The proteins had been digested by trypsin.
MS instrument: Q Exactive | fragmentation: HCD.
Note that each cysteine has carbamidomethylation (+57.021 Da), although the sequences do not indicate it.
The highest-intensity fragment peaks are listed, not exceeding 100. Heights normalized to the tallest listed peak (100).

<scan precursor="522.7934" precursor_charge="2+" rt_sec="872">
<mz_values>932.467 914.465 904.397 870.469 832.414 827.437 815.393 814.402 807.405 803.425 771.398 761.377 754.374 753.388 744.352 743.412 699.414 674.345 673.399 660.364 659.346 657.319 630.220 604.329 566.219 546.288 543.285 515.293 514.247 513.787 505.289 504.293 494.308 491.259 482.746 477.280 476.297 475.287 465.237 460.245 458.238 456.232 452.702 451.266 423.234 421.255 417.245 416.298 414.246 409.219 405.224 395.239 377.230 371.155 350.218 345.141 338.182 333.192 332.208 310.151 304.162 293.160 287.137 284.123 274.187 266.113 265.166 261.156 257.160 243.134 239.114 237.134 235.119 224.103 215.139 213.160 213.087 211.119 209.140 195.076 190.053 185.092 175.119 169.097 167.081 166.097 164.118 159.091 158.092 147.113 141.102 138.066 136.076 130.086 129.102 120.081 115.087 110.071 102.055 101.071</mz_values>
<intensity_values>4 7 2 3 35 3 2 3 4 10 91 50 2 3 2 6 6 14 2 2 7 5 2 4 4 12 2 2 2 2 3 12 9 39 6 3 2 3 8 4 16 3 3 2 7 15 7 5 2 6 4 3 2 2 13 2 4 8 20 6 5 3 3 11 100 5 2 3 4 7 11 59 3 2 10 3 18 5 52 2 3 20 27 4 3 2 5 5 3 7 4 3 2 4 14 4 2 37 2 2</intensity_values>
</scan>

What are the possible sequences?
LSGREIDVR (probable, 95%)

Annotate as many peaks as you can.
immonium E 102.06
y1-NH3 158.09
y1 175.12
y2-NH3 257.16
y2 274.19
b4 414.25
precursor-H2O++ 513.79
a5 515.29
b5 543.29
b7-H2O 753.39
b7-NH3 754.37
b7 771.40
y7-NH3 827.44
b8 870.47
y8-NH3 914.47

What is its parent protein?
Heterogeneous nuclear ribonucleoprotein M (HNRNPM, P52272), residues 717 to 725; it is shared, with other genes numbering 1.

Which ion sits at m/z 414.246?
You are looking at b4 at m/z 414.246, which corresponds to the first 4 residues (LSGR), charge 1+.